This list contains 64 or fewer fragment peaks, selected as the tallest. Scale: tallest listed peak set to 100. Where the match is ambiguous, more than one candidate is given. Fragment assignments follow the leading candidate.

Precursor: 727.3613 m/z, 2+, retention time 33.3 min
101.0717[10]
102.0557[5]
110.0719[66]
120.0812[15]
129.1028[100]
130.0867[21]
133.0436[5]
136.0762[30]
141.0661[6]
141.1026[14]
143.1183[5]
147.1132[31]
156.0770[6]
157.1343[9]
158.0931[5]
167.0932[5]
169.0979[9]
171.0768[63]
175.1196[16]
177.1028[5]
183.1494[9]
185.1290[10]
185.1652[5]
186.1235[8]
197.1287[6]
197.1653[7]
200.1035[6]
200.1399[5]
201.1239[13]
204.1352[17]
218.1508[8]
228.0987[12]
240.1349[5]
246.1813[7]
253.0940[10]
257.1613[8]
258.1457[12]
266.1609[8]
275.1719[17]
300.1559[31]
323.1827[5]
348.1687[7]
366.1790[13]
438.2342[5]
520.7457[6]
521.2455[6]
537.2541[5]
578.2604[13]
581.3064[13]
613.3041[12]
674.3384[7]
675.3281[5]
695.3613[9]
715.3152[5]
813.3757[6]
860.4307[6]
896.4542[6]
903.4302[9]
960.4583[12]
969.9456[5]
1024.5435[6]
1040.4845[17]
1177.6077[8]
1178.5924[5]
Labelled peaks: imm(H) 110.0719 | imm(F) 120.0812 | y1-H2O 129.1028 | y1-NH3 130.0867 | imm(Y) 136.0762 | y1 147.1132 | y2-H2O 200.1399 | a2 201.1239 | y2 218.1508 | b3-H2O 348.1687 | b3 366.1790 | b8²⁺ 537.2541 | y9-CH4SO²⁺ 581.3064 | y9²⁺ 613.3041 | prec-CH4SO²⁺ 695.3613 | b6 813.3757 | y7-CH4SO 896.4542 | y7 960.4583 | y8-CH4SO 1024.5435
Shortlist:
1) LDHKFD[Carbamidomethyl]LM[Oxidation]YAK, 0.45
2) LDHK[Carbamidomethyl]FDLM[Oxidation]YAK, 0.10
Same sequence; the site is what is uncertain.

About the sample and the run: Experimental condition: organism: Homo sapiens; hepatitis C virus; strain: Huh7.5; material: cell lysate streptavidin pull-down; extract: biotinylated proteins, streptavidin enrichment, in-gel trypsin digest. Proteolysis was carried out with trypsin. The mass spectrometer used was Q Exactive, with HCD as the fragmentation method.